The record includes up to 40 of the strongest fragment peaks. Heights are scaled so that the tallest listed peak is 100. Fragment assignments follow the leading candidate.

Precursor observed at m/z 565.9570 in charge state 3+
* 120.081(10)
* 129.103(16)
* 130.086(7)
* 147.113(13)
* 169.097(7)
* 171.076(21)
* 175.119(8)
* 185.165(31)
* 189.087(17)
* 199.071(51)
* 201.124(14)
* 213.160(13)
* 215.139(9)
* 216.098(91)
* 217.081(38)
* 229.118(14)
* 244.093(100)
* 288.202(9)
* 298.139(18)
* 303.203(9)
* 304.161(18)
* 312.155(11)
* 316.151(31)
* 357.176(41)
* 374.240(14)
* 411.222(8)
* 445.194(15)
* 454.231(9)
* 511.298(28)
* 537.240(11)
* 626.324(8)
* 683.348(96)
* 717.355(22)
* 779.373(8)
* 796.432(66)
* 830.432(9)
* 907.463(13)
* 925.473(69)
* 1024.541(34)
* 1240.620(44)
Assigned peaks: 147.113 = y1, 303.203 = y3, 374.240 = y4, 511.298 = y5, 626.324 = y6, 683.348 = y7, 796.432 = y8, 925.473 = y9, 1024.541 = y10, 1240.620 = y12, 244.093 = b2, 357.176 = b3, 129.103 = y1-H2O, 130.086 = y1-NH3, 907.463 = y9-H2O, 454.231 = y9-H2O 2+, 216.098 = a2, 185.165 = int. LV-CO, 189.087 = int. SE-CO, 199.071 = int. SE-H2O, 201.124 = int. EV-CO, 213.160 = int. LV, 217.081 = int. SE, 229.118 = int. EV, 298.139 = int. VSE-H2O, 316.151 = int. VSE, 445.194 = int. SEVE
Putative peptide: [Carbamidomethyl]-GELVSEVEIGDHAGVK
Confidence: 65%
Close rivals: GE[Carbamidomethyl]LVSEVEIGDHAGVK, 5%
The doubt is over which residue is modified.
Neutral mass: 1694.849 Da

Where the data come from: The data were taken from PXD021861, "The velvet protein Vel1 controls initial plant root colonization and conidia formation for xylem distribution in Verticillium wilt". The sample comes from Verticillium dahliae JR2. The sample: strain: JR2; material: mycelium; medium: potato dextrose medium; time: 72 h growth; extract: GFP-Trap affinity pull-down. Protease for the digest: trypsin. Spectra were acquired on Q Exactive HF. Note that fragments of known charge are reported as if singly charged.